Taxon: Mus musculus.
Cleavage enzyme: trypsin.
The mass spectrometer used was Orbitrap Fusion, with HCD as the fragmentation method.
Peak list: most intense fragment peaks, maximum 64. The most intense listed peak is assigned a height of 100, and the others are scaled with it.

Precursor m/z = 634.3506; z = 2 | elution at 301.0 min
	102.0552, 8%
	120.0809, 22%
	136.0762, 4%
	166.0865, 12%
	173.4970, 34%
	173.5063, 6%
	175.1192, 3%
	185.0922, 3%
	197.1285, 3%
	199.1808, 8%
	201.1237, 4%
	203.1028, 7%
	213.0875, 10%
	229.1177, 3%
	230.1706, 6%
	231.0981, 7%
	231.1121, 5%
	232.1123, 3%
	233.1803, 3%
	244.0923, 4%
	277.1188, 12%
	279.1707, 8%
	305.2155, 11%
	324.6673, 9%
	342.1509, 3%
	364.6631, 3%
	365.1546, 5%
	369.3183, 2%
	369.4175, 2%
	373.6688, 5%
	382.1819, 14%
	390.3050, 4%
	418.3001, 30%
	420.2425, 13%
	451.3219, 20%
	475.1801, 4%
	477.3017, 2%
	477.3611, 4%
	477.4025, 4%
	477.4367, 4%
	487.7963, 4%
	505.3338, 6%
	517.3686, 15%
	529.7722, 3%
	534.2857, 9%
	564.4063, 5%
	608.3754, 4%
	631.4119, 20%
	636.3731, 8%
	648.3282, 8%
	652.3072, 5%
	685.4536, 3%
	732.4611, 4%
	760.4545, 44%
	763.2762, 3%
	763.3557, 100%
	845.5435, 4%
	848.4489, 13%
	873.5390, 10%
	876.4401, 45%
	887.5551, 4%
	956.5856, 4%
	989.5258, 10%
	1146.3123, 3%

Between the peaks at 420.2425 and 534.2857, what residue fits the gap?
The match is asparagine (N): gap 114.0432, residue mass 114.0429.

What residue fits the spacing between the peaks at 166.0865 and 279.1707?
Here the gap is 113.0842, a match for leucine or isoleucine (L/I) with its residue mass of 113.0841.

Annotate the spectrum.
y1 +F: 166.0865
y2 +L: 279.1707
y4 +LL: 505.3338
y7 +NND: 848.4489
b1 +[TMTpro]-D: 420.2425
b2 +N: 534.2857
b3 +N: 648.3282
b4 +D: 763.3557
b5 +L: 876.4401
b6 +L: 989.5258
F immonium: 120.0809
intact tag: 305.2155

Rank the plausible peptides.
- [TMTpro]-DNNDLLLF 0.99

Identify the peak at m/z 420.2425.
Peak at m/z 420.2425, assigned b1: the first residue (D), charge 1+.

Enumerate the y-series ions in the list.
y1, y2, y4 and y7.

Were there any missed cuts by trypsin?
There are none.

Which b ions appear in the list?
b1, b2, b3, b4, b5 and b6.